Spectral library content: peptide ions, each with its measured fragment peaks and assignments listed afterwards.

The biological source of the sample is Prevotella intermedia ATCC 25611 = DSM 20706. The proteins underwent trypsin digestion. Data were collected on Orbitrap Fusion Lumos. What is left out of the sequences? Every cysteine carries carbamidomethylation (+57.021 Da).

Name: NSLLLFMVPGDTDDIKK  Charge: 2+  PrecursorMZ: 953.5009
129.1020 | 7 y1-H2O
135.3009 | 4
178.2471 | 18
202.0820 | 12 b2
213.8021 | 4
230.9673 | 4
242.4457 | 4
279.1157 | 7 int(FM)
287.1713 | 7 a3
297.1558 | 16 b3-H2O
314.2074 | 6 int(SLL)
315.1664 | 50 b3
371.4380 | 5
392.2005 | 6 int(LFM)
409.2814 | 5
428.2506 | 25 b4
443.2619 | 4
486.1826 | 6 int(PGDTD)
503.3200 | 7 y4
523.3217 | 7 b5-H2O
524.3076 | 6 b5-NH3
542.1025 | 4
601.2115 | 17 int(PGDTDD)
621.5828 | 5
672.3812 | 6
686.2980 | 6
714.2910 | 11
719.3940 | 11 y6
813.0469 | 5
834.4249 | 5 y7
842.3878 | 14
889.4291 | 5
891.4391 | 7 y8
970.4854 | 12 y9-H2O
988.4947 | 100 y9
1087.5652 | 27 y10
1218.6049 | 25 y11
1365.6700 | 39 y12
1478.7576 | 19 y13
1480.7538 | 7
Estimated confidence: 0.99